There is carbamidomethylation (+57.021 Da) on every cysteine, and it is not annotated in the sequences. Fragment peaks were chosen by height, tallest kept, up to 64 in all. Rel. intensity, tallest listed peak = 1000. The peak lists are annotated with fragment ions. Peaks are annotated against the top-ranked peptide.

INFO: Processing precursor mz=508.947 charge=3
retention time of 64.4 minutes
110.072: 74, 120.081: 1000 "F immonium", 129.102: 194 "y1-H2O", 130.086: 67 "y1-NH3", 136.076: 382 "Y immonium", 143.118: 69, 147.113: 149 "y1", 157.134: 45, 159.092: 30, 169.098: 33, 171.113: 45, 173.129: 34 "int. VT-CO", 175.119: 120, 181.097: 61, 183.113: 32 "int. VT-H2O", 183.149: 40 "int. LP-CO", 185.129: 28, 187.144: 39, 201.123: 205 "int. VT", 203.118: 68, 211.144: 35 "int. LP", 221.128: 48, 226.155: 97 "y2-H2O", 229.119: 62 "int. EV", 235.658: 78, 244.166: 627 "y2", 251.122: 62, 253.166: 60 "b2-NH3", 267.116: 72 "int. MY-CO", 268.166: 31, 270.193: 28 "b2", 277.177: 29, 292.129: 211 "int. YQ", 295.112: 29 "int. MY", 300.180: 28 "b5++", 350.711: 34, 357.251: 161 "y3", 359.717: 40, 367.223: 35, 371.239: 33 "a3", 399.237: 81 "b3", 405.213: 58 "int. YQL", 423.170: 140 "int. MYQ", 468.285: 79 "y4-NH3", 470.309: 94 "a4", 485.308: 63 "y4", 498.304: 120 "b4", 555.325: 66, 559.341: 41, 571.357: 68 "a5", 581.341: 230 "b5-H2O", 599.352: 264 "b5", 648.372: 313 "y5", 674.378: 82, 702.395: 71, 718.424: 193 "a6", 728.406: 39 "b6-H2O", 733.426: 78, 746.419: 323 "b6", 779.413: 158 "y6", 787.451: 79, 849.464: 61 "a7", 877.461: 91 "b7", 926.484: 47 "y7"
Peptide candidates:
  LREVTFMYQLPK	99%
PTMs: none
Monoisotopic mass: 1523.8170 Da
Share of listed intensity explained: 81%
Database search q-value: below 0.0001
From protein: TonB-dependent receptor (MXAN_4746, Q1D365)
Protein's organism: Myxococcus xanthus
Precursor neutral mass: 1523.819 Da
Order taken from the database: L1-R2

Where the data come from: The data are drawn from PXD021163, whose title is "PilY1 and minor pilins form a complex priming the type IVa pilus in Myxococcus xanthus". Sample: Myxococcus xanthus DK 1622. The sample: strain: DK1622 derivative. Enzyme used for proteolysis: trypsin. Spectra were acquired on Q Exactive.